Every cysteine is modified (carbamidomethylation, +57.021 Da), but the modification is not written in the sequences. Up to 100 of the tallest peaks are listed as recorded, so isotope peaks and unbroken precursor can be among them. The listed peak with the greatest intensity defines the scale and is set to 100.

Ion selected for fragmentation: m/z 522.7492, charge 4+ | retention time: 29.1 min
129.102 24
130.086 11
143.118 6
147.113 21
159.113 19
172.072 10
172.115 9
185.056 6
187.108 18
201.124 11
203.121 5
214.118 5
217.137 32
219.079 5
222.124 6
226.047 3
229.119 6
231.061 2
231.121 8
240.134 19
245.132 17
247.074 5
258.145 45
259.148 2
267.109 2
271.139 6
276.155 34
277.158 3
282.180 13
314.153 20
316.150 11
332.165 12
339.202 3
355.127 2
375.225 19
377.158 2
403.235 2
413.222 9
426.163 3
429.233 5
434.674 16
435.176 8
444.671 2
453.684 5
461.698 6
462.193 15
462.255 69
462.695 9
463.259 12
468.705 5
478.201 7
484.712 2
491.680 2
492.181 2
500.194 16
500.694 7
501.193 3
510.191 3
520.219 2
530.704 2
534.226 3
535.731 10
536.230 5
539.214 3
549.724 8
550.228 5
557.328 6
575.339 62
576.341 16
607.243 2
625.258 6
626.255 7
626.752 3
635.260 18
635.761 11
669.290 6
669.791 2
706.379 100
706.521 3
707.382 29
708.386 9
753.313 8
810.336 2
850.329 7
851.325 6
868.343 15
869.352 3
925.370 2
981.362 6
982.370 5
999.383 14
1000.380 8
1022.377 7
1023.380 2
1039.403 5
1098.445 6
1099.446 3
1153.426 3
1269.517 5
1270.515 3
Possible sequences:
  DDKHEQDMVNGIMLSVEK (99%)
Backbone bonds with an ion: 13 of 17; From protein: Apolipoprotein B-100 (APOB, P04114); Species: Homo sapiens; Precursor neutral mass: 2086.968 Da; Residues whose order the peaks leave open: K3-E5, N10-G11
Matched peaks:
ion	m/z
y1-18	129.102
y1-17	130.086
y1	147.113
internal SV-28	159.113
internal NG	172.072
internal SV	187.108
internal LS	201.124
internal VN	214.118
internal IM-28	217.137
internal DM-28	219.079
internal VE	229.119
b2	231.061
internal IM	245.132
internal DM	247.074
y2-18	258.145
y2-18+i	259.148
internal HE	267.109
internal VNG	271.139
y2	276.155
y2+i	277.158
internal MLS-18	314.153
internal SVE	316.150
internal MLS	332.165
y3	375.225
b6^2	377.158
b7-17^2	426.163
internal LSVE	429.233
b7^2	434.674
b7^2+i	435.176
y4	462.255
y4+i	463.259
b4-18	478.201
b8-17^2	491.680
b8-17^2+i	492.181
b8^2	500.194
b8^2+i	500.694
b8^2+2i	501.193
internal HEQD	510.191
b9^2	549.724
b9^2+i	550.228
y5-18	557.328
y5	575.339
y5+i	576.341
b5-18	607.243
b5	625.258
b11-18^2	626.255
b11-18^2+i	626.752
b11^2	635.260
b11^2+i	635.761
y6	706.379
y6+i	707.382
y6+2i	708.386
b6	753.313
b7-18	850.329
b7-18+i	851.325
b7	868.343
b7+i	869.352
b8-18	981.362
b8-18+i	982.370
b8	999.383
b8+i	1000.380
b9	1098.445
b9+i	1099.446
b11	1269.517
b11+i	1270.515

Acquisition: The specimen is from Homo sapiens. Conditions of this sample: material: serum; clinical group: HLA-conferred type 1 diabetes risk. Digestion protease: trypsin. MS instrument: Q Exactive HF | fragmentation: HCD.